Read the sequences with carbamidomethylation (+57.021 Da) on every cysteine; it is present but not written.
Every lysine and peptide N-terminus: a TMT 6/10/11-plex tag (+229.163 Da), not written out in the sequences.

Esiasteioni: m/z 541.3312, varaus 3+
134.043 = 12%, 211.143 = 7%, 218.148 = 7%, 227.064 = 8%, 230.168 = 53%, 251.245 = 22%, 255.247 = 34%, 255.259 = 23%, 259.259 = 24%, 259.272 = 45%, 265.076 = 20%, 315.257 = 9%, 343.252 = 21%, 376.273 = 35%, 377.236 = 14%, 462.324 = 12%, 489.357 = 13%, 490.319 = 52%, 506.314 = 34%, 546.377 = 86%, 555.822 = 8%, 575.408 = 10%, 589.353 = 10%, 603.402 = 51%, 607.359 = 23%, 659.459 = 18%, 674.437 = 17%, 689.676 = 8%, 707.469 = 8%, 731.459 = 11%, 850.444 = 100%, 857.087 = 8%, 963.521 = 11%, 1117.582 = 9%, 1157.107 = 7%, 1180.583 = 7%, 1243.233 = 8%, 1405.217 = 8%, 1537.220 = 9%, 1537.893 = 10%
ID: LYTQDLLGLK (0.99)
Modifications: only the fixed ones; Monoisotopic mass: 1620.9856 Da; Error: -8.5 ppm; Organism: Mytilus galloprovincialis
Annotated peaks: 230.168 cleaved tag, 315.257 a1, 343.252 b1, 376.273 y1, 489.357 y2, 506.314 b2, 546.377 y3, 589.353 b3-H2O, 607.359 b3, 659.459 y4, 850.444 b5, 963.521 b6

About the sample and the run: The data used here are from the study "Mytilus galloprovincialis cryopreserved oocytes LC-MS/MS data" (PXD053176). The sample was taken from Mytilus galloprovincialis. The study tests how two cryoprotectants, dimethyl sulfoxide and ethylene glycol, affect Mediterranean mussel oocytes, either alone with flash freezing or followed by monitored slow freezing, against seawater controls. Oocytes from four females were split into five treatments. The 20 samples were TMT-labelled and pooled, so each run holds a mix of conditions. Sample details: material: oocytes; multiplexed conditions: seawater control, DMSO 1.5 M, ethylene glycol 1.5 M, each cryoprotectant with flash freezing or monitored slow freezing; fraction: 7. Proteins were subjected to digestion with trypsin. Which instrument? LTQ Orbitrap Elite.